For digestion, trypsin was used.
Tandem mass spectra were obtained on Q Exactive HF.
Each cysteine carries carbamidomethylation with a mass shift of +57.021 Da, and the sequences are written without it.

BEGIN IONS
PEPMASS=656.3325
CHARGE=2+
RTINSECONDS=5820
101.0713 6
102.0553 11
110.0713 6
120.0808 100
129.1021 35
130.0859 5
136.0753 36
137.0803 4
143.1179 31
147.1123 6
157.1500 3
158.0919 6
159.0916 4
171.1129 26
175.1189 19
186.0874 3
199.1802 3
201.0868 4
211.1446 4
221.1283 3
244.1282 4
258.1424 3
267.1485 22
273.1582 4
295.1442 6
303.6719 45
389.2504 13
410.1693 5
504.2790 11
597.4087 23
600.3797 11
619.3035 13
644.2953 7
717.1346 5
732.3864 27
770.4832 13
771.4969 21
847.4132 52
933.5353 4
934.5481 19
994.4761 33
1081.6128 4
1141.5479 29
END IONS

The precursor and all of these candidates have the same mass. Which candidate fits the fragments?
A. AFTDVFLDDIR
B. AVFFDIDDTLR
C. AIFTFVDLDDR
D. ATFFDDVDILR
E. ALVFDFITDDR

It is B, AVFFDIDDTLR. Matched fragment ions of the b and y series: 1 for A, 9 for B, 1 for C, 1 for D and 2 for E.

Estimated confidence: 99%
Explained peaks: 175.1189 y1+ | 389.2504 y3+ | 504.2790 y4+ | 619.3035 y5+ | 732.3864 y6+ | 847.4132 y7+ | 994.4761 y8+ | 1141.5479 y9+ | 171.1129 b2+ | 158.0919 y1-NH3+ | 143.1179 a2+ | 267.1485 internal FF-CO | 295.1442 internal FF | 410.1693 internal FFD | 120.0808 imm(F)